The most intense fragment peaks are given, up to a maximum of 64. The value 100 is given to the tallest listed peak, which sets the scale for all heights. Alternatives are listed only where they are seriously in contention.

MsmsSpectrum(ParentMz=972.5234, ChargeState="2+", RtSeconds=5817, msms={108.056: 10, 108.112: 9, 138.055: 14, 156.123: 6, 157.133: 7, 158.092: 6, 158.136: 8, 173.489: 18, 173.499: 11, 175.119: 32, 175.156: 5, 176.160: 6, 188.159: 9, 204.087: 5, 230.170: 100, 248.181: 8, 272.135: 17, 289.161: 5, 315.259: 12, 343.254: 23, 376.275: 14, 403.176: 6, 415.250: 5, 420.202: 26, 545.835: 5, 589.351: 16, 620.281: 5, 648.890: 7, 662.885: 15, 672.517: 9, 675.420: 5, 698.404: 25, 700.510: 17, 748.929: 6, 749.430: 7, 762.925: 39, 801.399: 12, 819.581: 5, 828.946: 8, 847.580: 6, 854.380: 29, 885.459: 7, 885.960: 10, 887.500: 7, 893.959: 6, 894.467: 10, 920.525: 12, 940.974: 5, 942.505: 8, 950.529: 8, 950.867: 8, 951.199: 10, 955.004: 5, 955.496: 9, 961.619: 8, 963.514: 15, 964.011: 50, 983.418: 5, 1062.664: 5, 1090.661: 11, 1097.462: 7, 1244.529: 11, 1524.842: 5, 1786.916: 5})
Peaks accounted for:
- y1, 175.119
- y2, 289.161
- y3, 420.202
- y5, 620.281
- y7, 854.380
- y8, 983.418
- y9, 1097.462
- y10, 1244.529
- y11++, 801.399
- b1, 343.254
- b2, 700.510
- b3, 847.580
- b4, 961.619
- b5, 1090.661
- b6++, 589.351
- b7++, 662.885
- b8++, 698.404
- b9, 1524.842
- b9++, 762.925
- b11++, 885.459
- y1-NH3, 158.092
- y2-NH3, 272.135
- y3-NH3, 403.176
- a1, 315.259
- a2, 672.517
- a3, 819.581
- a5, 1062.664
- precursor-H2O++, 963.514
- precursor-NH3++, 964.011
- intact tag, 230.170
- b11++ 13C, 885.960
Top hit: [TMT6plex]-LK[TMT6plex]FNESFAEMNR (confidence 0.99)
Molecular formula: C81[13C]8H140N20[15N]2O24S | Precursor mass error: -0.9 ppm | Bonds covered: 11 of 11 | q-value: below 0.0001 | Observed mass: 1943.032 Da

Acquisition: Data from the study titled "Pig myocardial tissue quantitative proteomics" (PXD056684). The material is from Sus scrofa domesticus. The sample: strain: Large White; material: myocardial tissue. Peptides were generated by digestion with trypsin. Recorded with HCD fragmentation (instrument: Orbitrap Fusion).